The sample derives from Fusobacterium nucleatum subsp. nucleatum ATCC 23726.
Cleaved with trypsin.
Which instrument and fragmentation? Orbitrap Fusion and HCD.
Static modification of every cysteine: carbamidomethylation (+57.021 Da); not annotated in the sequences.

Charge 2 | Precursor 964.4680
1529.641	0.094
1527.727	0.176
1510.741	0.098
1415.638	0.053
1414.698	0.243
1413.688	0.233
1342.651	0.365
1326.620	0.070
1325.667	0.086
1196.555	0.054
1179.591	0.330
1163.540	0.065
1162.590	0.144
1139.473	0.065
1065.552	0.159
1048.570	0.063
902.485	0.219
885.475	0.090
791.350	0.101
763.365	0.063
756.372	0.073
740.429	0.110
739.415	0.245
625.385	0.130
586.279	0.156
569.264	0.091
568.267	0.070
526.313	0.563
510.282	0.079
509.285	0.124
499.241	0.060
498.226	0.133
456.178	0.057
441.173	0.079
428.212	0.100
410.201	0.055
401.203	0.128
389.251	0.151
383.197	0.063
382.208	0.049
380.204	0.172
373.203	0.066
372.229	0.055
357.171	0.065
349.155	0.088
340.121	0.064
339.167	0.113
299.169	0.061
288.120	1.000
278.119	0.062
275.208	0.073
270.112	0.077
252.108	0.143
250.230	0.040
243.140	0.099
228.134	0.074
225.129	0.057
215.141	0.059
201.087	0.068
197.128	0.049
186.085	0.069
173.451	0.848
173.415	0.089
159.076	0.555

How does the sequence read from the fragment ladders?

With a charge of 2+, the precursor at m/z 964.4680 amounts to 1926.921 Da as a neutral molecule.

Stepping through the y ions from the C-terminus, beginning from water plus a proton (19.018):
y2 275.208: +256.190 = tentatively K + K
y3 389.251: +114.043 = N
y4 526.313: +137.062 = H
y5 625.385: +99.072 = V
y6 739.415: +114.030 = N
y7 902.485: +163.070 = Y
y8 1065.552: +163.067 = Y
y9 1179.591: +114.039 = N
y10 1342.651: +163.060 = Y
y11 1413.688: +71.037 = A
y12 1527.727: +114.039 = N
From the end of the y ladder to the whole peptide (MH+): 400.20 = a stretch of undetermined residues

Stepping through the b ions from the N-terminus, beginning from a proton (1.007):
b2 159.076: +158.069 = a gap that may be A + S, or G + T (this step gives no order)
b3 288.120: +129.044 = E
b4 401.203: +113.083 = L/I
b6 586.279: +185.076 = a gap that may be A + N, or G + Q (this step gives no order)

These steps get as far as [158.069 Da]ELNAYNYYNVHN[256.190 Da], leaving the gaps open. I and L are not distinguished.

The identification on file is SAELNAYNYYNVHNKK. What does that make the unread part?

158.069: SA, 158.069 by calculation
256.190: KK, 256.190 by calculation
Its calculated mass is 1926.922 Da, and the precursor gives 1926.921.

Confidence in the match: 0.99
Matched peaks:
| m/z | ion |
|---|---|
| 288.120 | b3 |
| 526.313 | y4 |
| 159.076 | b2 |
| 1342.651 | y10 |
| 1179.591 | y9 |
| 739.415 | y6 |
| 1414.698 | y11 iso1 |
| 1413.688 | y11 |
| 902.485 | y7 |
| 1527.727 | y12 |
| 380.204 | internal HNK |
| 1065.552 | y8 |
| 586.279 | b6 |
| 389.251 | y3 |
| 252.108 | internal HN |
| 498.226 | b5-NH3 |
| 625.385 | y5 |
| 401.203 | b4 |
| 509.285 | y4-NH3 |
| 428.212 | internal AELN |
| 569.264 | b6-NH3 |
| 270.112 | b3-H2O |
| 228.134 | internal LN |
| 275.208 | y2 |
| 568.267 | b6-H2O |
| 186.085 | internal NA |
| 201.087 | internal AE |
| 383.197 | b4-H2O |
| 372.229 | y3-NH3 |